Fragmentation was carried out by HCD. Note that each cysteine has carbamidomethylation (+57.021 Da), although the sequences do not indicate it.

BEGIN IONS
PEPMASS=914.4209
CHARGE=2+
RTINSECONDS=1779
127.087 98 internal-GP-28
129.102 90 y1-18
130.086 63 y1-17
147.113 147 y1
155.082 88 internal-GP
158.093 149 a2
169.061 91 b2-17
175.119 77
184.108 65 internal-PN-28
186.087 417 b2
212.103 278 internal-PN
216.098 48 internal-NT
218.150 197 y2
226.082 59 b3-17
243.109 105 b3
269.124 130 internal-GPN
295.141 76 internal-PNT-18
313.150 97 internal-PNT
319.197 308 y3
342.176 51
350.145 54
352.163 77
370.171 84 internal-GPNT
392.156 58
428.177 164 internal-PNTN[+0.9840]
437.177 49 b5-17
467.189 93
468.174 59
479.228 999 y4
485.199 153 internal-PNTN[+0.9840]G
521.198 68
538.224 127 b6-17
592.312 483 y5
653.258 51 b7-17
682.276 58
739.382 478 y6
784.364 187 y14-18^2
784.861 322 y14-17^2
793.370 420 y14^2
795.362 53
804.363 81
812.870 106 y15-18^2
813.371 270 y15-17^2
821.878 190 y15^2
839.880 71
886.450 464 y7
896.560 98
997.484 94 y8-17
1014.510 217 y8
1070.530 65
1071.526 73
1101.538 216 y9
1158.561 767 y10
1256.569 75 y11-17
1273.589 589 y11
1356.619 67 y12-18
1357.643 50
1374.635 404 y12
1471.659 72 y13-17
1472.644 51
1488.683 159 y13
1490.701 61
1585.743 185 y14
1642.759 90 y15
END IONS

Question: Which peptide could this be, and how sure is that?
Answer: NAGPNTN[+0.9840]GSQFFICTAK
Conf.: very strong, 99%

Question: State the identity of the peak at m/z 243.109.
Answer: The m/z 243.109 peak is b3, meaning the first 3 residues (NAG), charge 1+.